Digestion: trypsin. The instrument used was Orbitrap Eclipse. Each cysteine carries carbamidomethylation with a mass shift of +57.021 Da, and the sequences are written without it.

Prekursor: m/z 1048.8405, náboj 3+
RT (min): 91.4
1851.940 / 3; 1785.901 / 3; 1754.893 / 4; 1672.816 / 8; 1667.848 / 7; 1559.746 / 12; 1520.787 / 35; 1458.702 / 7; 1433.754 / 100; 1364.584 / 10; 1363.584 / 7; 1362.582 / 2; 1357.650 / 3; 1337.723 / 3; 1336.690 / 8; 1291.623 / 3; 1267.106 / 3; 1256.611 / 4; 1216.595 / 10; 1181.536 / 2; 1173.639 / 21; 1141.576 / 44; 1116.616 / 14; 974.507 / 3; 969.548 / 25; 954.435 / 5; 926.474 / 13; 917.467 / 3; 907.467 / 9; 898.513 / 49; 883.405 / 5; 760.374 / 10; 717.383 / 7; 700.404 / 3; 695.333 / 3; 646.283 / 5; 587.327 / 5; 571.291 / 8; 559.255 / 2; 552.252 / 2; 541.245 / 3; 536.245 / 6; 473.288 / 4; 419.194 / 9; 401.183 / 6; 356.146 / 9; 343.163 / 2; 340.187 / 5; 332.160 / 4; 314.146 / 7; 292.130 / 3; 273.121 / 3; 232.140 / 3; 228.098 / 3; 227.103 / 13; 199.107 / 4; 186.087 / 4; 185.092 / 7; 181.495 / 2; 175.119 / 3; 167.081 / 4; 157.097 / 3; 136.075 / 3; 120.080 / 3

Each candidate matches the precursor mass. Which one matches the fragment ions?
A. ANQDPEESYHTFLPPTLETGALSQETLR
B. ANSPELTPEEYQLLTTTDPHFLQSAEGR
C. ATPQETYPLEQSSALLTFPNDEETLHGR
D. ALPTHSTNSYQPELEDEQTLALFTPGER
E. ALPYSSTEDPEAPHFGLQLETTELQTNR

The answer is B, ANSPELTPEEYQLLTTTDPHFLQSAEGR. Count of matched b and y ions: 4 for A, 15 for B, 2 for C, 1 for D and 1 for E.

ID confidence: almost certain
Fragment assignments: imm F (120.08); imm Y (136.08); y(1) (175.12); b(2) (186.09); y(2) (232.14); b(3) (273.12); int(PEL) (340.19); int(PEE) (356.15); y(10)++ (571.29); b(7)-H2O (695.33); y(8) (907.47); y(10) (1141.58); y(21)++ (1216.60); y(11) (1256.61); y(22)++ (1267.11); y(12) (1357.65); y(13) (1458.70); y(14) (1559.75); y(15) (1672.82); y(16) (1785.90)
Probable co-eluting peptide: SSAPSFSPYGFAPTINLNAR [z=2] - b(4) (343.16); y(5) (587.33); y(8) (898.51); y(9) (969.55); y(10) (1116.62); y(11) (1173.64); y(13) (1433.75); y(14) (1520.79); y(15) (1667.85); y(16) (1754.89); y(17) (1851.94)